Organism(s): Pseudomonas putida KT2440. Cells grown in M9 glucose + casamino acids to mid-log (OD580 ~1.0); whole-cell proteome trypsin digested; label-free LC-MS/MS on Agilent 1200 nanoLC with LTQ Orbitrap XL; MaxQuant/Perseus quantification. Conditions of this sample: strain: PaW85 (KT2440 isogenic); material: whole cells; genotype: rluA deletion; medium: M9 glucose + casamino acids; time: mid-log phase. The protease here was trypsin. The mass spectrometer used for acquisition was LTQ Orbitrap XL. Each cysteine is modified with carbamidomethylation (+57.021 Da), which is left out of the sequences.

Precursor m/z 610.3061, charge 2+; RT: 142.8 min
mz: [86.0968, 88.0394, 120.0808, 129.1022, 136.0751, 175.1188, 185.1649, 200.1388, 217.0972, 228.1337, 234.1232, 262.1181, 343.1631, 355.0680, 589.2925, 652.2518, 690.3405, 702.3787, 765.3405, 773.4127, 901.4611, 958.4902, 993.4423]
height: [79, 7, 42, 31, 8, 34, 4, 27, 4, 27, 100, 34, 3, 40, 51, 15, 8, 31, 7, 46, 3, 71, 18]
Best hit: NFGQALGELDR (secure)
Modified residues: none | Bonds covered: 6 of 10 | Observed mass: 1218.598 Da | Order not shown by the fragments: N1-F2, G7-D10
Fragment ions: y(1) +R 175.1188; y(5) 589.2925; y(6) +L 702.3787; y(7) +A 773.4127; y(8) +Q 901.4611; y(9) +G 958.4902; b(2) +NF 262.1181; a(2) 234.1232; imm(L/I) 86.0968; imm(D) 88.0394; imm(F) 120.0808
Probably co-isolated: NLDLIMGCER [z=2] - b(2) 228.1337; b(3) 343.1631; y(5) 652.2518; y(6) 765.3405; y(8) 993.4423